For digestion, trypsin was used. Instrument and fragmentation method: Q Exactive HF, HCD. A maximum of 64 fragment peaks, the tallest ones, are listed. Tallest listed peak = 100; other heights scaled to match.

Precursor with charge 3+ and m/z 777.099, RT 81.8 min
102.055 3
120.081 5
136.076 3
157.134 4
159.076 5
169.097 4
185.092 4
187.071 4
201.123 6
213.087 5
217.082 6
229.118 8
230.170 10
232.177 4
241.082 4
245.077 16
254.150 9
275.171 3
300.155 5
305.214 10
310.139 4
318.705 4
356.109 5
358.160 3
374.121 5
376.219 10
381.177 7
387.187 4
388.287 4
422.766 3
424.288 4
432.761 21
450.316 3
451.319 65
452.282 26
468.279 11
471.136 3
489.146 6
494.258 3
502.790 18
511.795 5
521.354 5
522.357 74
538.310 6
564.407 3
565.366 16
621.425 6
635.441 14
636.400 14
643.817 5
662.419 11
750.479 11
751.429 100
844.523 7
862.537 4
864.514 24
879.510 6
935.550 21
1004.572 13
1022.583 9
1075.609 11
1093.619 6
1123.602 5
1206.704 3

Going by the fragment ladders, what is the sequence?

Given a precursor m/z of 777.099 and a charge of 3+, the neutral mass equals 2328.275 Da.

Beginning at water plus a proton (19.018), read the y ions from the C-terminus:
y1 451.319: +432.301 = K(+304.21)
y2 522.357: +71.038 = A
y3 635.441: +113.084 = L/I
y5 879.510: +244.069 = perhaps D + E, or M(+15.99) + P (order unknown)
From: last y ion; to: whole peptide (MH+); difference: 1449.77 = a gap, not read here

In the b series, reading runs from the N-terminus and begins at a proton (1.007):
b1 452.282: +451.275 = F with the terminal +304.21
b2 565.366: +113.084 = L/I
b3 636.400: +71.034 = A
b4 751.429: +115.029 = D
b5 864.514: +113.085 = L/I
b6 935.550: +71.036 = A
b7 1022.583: +87.033 = S
b8 1093.619: +71.036 = A
b9 1206.704: +113.085 = L/I

The complement of y 879.510 lies 244.08 from b 1206.704: perhaps D + E, or M(+15.99) + P (order unknown)

These singly charged ions give only part of the sequence: [TMTpro]-FLADLASAL[gap 244.08][gap 244.069]LAK[TMTpro]. Read L as L or I.

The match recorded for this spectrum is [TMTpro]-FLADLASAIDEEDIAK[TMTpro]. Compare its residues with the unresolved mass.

DE accounts for the 244.08 gap (calc. 244.070).
ED accounts for the 244.069 gap (calc. 244.070).
The peptide's calculated mass is 2328.271 Da.

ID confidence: secure, 99%
Ions assigned: 102.055 = imm(E) | 120.081 = imm(F) | 159.076 = internal AS | 187.071 = internal AD | 201.123 = internal DL-CO | 217.082 = internal DE-CO | 229.118 = internal DL | 245.077 = internal DE | 300.155 = internal LAD | 305.214 = whole tag | 356.109 = internal DEE-H2O | 358.160 = internal IDE | 374.121 = internal DEE | 387.187 = internal DLAS | 424.288 = a1 | 451.319 = y1 | 452.282 = b1 | 489.146 = internal DEED | 522.357 = y2 | 565.366 = b2 | 635.441 = y3 | 636.400 = b3 | 751.429 = b4 | 864.514 = b5 | 879.510 = y5 | 935.550 = b6 | 1004.572 = b7-H2O | 1022.583 = b7 | 1075.609 = b8-H2O | 1093.619 = b8 | 1206.704 = b9